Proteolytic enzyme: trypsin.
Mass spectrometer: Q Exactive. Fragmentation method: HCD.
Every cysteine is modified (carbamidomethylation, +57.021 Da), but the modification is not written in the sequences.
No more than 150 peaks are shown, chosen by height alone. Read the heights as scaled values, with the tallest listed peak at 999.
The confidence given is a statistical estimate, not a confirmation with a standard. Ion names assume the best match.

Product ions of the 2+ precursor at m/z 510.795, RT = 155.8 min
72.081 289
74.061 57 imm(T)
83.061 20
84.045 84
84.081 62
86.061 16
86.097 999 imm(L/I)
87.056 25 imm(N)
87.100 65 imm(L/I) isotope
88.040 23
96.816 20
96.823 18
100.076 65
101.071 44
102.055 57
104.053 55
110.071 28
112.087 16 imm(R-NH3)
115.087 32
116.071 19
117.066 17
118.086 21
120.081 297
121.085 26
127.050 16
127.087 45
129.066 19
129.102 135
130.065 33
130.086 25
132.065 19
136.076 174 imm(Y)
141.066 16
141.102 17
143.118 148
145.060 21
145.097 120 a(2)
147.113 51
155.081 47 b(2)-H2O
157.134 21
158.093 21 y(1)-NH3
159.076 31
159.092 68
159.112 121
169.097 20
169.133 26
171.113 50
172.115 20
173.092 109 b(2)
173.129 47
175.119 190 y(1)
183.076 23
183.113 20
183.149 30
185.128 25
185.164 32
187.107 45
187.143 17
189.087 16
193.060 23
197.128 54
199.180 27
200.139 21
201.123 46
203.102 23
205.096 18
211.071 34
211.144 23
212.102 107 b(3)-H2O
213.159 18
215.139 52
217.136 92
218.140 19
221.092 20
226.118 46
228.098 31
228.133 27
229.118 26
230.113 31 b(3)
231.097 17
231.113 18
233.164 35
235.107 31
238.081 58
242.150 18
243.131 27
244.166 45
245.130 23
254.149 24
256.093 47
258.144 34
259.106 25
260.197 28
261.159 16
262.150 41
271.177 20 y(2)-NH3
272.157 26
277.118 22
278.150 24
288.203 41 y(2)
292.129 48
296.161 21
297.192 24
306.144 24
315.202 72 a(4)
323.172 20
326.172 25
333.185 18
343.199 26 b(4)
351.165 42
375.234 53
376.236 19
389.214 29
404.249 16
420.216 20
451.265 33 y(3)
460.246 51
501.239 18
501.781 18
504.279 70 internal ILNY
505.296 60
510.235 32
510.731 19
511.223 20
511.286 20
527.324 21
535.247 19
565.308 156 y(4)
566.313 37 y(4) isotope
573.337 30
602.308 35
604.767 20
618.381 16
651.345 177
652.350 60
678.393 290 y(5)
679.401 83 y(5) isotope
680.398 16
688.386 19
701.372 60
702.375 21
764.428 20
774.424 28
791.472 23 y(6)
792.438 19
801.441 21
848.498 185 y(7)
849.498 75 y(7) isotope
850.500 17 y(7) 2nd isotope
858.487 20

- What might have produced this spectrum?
  ATGILNYLR
Assignment confidence: 99%

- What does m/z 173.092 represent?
  The ion observed at m/z 173.092 is b(2). It represents the first 2 residues (AT), charge 1+.

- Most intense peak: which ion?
  m/z 86.097: imm(L/I), the immonium ion of leucine or isoleucine.